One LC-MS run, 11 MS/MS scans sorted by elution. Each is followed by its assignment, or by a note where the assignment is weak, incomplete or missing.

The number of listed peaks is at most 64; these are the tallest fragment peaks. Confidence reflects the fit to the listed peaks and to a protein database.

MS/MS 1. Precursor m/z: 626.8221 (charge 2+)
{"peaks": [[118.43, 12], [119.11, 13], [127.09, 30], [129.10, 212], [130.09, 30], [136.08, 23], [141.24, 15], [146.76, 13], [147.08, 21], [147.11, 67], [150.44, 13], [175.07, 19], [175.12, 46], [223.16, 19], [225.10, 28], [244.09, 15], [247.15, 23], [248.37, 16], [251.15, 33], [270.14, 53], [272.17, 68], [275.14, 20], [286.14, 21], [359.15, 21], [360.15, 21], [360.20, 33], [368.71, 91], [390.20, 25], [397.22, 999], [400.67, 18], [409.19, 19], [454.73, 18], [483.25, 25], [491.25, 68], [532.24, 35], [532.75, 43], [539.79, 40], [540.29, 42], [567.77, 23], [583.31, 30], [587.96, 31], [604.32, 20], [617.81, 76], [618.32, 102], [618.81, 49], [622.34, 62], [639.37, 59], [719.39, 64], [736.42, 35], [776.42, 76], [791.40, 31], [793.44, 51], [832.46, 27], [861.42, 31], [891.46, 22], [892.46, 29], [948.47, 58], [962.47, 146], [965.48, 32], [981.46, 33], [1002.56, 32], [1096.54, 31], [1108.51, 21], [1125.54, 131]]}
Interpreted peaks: {"y8^2+": 397.22, "parent-NH3^2+": 618.32, "y7^2+": 368.71, "parent-H2O^2+": 617.81, "y8-NH3": 776.42, "y2": 272.17, "b11^2+": 491.25, "y7-NH3": 719.39, "y6-NH3": 622.34, "y6": 639.37, "y10-NH3": 948.47, "b3-H2O": 270.14, "y8": 793.44, "y1": 175.12, "y11^2+": 539.79, "y7": 736.42, "b11": 981.46, "y7-NH3^2+": 360.20, "y10": 965.48, "y12^2+": 583.31, "y10^2+": 483.25, "y9-NH3": 891.46, "a2": 147.08, "int. LGD": 286.14, "b2": 175.07, "y9^2+": 454.73}
Leading candidate: SSLGDGPPGGRPR
Confidence: 0.99

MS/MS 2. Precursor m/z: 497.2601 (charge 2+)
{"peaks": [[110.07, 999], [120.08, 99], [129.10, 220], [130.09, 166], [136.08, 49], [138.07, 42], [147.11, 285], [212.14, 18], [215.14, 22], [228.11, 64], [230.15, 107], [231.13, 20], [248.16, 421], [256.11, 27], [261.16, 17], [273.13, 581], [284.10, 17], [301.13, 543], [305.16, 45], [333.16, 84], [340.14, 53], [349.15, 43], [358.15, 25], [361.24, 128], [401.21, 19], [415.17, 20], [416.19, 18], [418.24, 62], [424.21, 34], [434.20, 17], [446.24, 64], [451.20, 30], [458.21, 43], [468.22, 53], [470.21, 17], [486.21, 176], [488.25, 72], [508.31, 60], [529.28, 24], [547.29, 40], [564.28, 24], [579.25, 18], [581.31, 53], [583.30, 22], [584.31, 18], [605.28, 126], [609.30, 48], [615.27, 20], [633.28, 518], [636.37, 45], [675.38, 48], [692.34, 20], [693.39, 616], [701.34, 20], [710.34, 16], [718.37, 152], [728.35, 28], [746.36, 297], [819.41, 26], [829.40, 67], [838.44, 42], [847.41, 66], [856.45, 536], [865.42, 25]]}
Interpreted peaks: {"imm(H)": 110.07, "y7": 693.39, "a2": 273.13, "b2": 301.13, "y8": 856.45, "b6": 633.28, "y2": 248.16, "b7": 746.36, "y1": 147.11, "y1-H2O": 129.10, "b5": 486.21, "y1-NH3": 130.09, "a7": 718.37, "y3": 361.24, "a6": 605.28, "y2-H2O": 230.15, "imm(F)": 120.08, "int. GGAF": 333.16, "parent-H2O^2+": 488.25, "b8-H2O": 829.40, "b8": 847.41, "y4": 508.31, "b3-H2O": 340.14, "imm(Y)": 136.08, "y7-H2O": 675.38, "y6": 636.37, "a5": 458.21, "int. YGGA": 349.15, "y8-H2O": 838.44, "b8^2+": 424.21, "b7-H2O": 728.35, "a8": 819.41, "b3": 358.15, "int. LT": 215.14, "y2-NH3": 231.13, "b4": 415.17, "b6-H2O": 615.27, "int. FL": 261.16}
Leading candidate: HYGGAFLTK
Confidence: 0.99

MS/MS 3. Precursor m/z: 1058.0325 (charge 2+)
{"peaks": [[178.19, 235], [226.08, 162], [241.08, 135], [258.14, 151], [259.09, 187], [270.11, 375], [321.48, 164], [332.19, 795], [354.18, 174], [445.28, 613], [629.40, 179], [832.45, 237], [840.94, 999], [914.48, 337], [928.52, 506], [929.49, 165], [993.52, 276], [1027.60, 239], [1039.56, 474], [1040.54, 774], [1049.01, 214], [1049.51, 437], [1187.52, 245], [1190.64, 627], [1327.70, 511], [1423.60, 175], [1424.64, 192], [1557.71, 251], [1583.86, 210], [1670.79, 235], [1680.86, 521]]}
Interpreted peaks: {"y17^2+": 840.94, "y3": 332.19, "y12": 1190.64, "y4": 445.28, "y17": 1680.86, "y13": 1327.70, "y10": 928.52, "parent-NH3^2+": 1049.51, "b3-H2O": 270.11, "y18^2+": 914.48, "b16": 1557.71, "y11": 1027.60, "y17-NH3^2+": 832.45, "b17": 1670.79, "parent-H2O^2+": 1049.01, "y6": 629.40, "int. PGAQ": 354.18, "y2-NH3": 258.14}
Leading candidate: ASEFPGAQHYVGGNAALIGQK
Confidence: 0.99

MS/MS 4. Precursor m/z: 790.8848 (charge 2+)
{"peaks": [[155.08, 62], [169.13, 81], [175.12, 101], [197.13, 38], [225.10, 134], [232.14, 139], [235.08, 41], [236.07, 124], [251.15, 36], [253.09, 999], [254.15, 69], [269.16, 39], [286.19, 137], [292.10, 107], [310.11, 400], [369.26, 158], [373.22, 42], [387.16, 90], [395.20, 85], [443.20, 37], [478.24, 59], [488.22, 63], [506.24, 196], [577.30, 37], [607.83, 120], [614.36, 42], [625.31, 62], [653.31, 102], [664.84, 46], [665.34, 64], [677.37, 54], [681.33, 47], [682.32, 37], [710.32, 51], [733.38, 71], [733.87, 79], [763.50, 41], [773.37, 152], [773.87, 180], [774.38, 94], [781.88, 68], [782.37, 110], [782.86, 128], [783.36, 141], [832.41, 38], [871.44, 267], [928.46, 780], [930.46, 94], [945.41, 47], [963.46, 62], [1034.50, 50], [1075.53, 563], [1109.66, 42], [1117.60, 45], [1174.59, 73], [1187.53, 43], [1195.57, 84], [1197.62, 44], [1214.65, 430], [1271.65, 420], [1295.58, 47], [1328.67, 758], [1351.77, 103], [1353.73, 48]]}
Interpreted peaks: {"b2": 253.09, "y8": 928.46, "y12": 1328.67, "y9": 1075.53, "y11": 1271.65, "b3": 310.11, "y7": 871.44, "b5": 506.24, "y2": 286.19, "a2": 225.10, "parent-NH3^2+": 782.37, "b3-H2O": 292.10, "b6": 653.31, "y6": 774.38, "int. PV-CO": 169.13, "y10": 1174.59, "y13^2+": 733.38, "int. GPV": 254.15, "parent-H2O^2+": 781.88, "y12^2+ M+1": 665.34, "b5-H2O": 488.22, "int. GP": 155.08, "a6": 625.31, "a5": 478.24, "b7": 710.32, "b12": 1295.58, "y12^2+": 664.84, "y5": 614.36, "b2-H2O": 235.08, "y2-NH3": 269.16, "int. PV": 197.13}
Leading candidate: DHGPVFGPC(cam)SQLPR(me)
Confidence: 0.60

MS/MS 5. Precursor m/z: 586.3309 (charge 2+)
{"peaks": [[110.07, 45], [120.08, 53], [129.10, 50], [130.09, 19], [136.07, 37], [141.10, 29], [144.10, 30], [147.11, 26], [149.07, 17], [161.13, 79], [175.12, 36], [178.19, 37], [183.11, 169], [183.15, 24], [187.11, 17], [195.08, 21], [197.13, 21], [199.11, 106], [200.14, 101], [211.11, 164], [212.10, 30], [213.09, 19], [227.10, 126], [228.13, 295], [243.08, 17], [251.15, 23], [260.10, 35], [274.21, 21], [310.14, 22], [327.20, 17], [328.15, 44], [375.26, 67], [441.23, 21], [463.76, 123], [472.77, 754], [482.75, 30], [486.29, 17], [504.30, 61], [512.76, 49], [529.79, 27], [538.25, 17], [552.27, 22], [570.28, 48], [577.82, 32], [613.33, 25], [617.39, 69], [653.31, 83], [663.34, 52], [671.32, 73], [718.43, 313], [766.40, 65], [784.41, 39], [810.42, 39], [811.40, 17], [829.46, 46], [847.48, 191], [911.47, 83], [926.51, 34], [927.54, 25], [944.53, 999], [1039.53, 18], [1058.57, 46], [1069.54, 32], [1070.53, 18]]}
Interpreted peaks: nothing assigned
Leading candidate: no peptide assigned

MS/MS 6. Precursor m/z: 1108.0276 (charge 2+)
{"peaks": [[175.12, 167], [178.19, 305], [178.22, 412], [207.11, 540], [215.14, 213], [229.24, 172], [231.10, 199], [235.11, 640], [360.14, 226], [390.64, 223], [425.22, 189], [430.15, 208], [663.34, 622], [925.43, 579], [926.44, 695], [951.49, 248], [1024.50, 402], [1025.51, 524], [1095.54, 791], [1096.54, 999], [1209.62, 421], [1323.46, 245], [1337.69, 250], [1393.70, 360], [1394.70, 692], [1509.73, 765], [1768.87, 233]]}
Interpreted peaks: nothing assigned
Leading candidate: not identified

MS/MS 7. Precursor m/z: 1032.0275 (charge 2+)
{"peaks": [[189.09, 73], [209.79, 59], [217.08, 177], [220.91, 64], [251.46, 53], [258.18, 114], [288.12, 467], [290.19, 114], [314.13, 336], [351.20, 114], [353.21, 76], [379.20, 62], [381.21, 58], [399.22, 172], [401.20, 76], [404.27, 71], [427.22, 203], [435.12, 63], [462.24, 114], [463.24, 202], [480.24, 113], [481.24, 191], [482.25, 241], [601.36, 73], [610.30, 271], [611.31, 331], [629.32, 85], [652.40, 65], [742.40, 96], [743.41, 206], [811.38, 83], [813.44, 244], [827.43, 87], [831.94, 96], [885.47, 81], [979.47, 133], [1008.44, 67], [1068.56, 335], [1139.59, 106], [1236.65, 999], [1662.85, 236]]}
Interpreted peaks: {"y12": 1236.65, "b3": 288.12, "int. PTD": 314.13, "y10": 1068.56, "y7": 813.44, "y16": 1662.85, "int. LPTD": 427.22, "b2": 217.08, "y2": 258.18, "b5-H2O": 480.24, "y11": 1139.59, "y16^2+": 831.94, "b4": 401.20, "y5": 601.36, "a2": 189.09}
Leading candidate: SEALPTDLPAPSAPDLTEPK(me)
Confidence: 0.15
Alternatives: SEALPTDLPAPSAPDLTE(me)PK (0.15)
Localization is not certain.

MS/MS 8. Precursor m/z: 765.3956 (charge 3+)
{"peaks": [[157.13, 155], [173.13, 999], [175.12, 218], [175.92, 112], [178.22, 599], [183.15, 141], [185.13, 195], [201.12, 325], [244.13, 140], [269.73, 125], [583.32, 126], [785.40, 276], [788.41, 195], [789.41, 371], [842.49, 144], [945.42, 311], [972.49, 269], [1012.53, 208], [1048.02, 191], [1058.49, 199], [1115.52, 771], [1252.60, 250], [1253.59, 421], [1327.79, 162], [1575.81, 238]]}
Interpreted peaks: {"a2": 173.13, "y10": 1115.52, "b2": 201.12, "y8": 945.42, "y7": 785.40, "b18-H2O^2+": 972.49, "y11": 1252.60, "y14": 1575.81, "y1": 175.12, "y9": 1058.49, "int. LA": 185.13, "y14^2+": 788.41, "int. LA-CO": 157.13, "int. DK": 244.13}
Leading candidate: SLAGFDKPILHGLC(cam)TFGFSAR
Confidence: 0.90

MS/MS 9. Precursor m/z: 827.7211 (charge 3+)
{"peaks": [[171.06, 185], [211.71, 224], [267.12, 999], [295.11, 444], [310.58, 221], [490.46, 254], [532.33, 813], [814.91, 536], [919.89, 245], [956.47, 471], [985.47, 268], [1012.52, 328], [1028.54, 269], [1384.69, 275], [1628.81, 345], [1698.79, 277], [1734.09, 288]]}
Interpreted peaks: {"a2": 267.12, "y4": 532.33, "y14^2+": 814.91, "y17^2+": 956.47, "b2": 295.11, "y14": 1628.81, "y8": 1012.52, "y12": 1384.69}
Leading candidate: MYFQPGEPFGSVEDDHIPFLR
Confidence: 0.90

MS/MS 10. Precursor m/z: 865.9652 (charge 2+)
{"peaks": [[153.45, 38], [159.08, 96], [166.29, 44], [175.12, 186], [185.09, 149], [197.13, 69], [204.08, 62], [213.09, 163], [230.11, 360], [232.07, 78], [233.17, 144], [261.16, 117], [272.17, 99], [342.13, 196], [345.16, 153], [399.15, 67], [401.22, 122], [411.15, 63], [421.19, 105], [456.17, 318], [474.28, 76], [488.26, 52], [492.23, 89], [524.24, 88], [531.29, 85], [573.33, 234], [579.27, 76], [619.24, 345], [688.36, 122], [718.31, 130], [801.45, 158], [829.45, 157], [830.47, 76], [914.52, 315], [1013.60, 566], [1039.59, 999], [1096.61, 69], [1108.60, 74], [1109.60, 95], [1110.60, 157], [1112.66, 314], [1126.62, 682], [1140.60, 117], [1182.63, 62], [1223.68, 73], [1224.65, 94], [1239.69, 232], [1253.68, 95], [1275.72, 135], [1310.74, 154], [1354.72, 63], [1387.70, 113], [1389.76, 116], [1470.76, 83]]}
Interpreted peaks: {"y9": 1039.59, "y10": 1126.62, "y11": 1239.69, "y1": 175.12, "y7": 829.45, "y12": 1310.74, "int. LC(cam)A": 345.16, "a2": 233.17, "b2": 261.16, "b3": 421.19, "y10-NH3": 1109.60, "b4": 492.23, "y4": 531.29, "y13": 1470.76, "y10-H2O": 1108.60, "b11-H2O": 1182.63}
Leading candidate: FLC(cam)ALSPLGQLLQDR
Confidence: 0.99

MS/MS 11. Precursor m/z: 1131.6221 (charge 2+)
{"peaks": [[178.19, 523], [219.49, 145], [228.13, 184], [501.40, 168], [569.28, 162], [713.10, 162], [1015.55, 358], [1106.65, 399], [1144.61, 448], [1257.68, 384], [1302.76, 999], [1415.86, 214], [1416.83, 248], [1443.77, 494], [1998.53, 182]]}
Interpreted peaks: {"y12": 1302.76, "y10": 1106.65, "y13": 1415.86, "b2": 228.13}
Leading candidate: LNISSGSGMLPVPLLTIYSATK
Confidence: 0.60

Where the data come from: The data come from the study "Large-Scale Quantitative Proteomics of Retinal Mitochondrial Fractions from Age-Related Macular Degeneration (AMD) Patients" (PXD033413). Species of origin: Homo sapiens. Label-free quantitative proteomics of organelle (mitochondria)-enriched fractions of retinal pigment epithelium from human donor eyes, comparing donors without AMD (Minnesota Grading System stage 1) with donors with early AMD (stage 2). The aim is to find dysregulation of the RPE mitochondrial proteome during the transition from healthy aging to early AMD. Conditions of this sample: material: retinal pigment epithelium, organelle-enriched fraction; clinical group: early AMD (Minnesota Grading System stage 2). Peptides were produced with trypsin as the protease. Instrument used: Orbitrap Fusion Lumos.